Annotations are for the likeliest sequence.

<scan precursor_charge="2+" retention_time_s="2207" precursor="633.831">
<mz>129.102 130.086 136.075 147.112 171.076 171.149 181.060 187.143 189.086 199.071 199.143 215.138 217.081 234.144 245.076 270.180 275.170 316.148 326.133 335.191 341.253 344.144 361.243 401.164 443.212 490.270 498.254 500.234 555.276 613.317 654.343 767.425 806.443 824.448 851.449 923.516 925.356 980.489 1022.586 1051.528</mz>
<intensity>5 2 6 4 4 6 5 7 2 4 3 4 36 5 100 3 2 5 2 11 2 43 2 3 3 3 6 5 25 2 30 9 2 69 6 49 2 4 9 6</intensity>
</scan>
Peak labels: y(1) = 147.112, y(2) = 234.144, y(3) = 335.191, y(4) = 498.254, y(5) = 555.276, y(6) = 654.343, y(7) = 767.425, y(8) = 824.448, y(9) = 923.516, y(10) = 1022.586, b(2) = 245.076, b(3) = 344.144, b(4) = 443.212, b(5) = 500.234, b(6) = 613.317, y(1)-18 = 129.102, y(1)-17 = 130.086, y(8)-18 = 806.443, b(3)-18 = 326.133, a(2) = 217.081, a(3) = 316.148, TS-18 internal = 171.076, VV-28 internal = 171.149, TS internal = 189.086, VV internal = 199.143, VGI internal = 270.180, imm Y = 136.075
ID: DEVVGIVGYTSK - 99%
Modifications: none; Formula: C56H91N13O20; Calculated monoisotopic mass: 1265.6503 Da; Share of listed intensity explained: 90%; Protein: 5'-nucleotidase (NT5E, P21589); Taxon: Homo sapiens; Neutral mass: 1265.647 Da

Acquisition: The sample analysed here came from Homo sapiens. MS/MS fragmentation: HCD.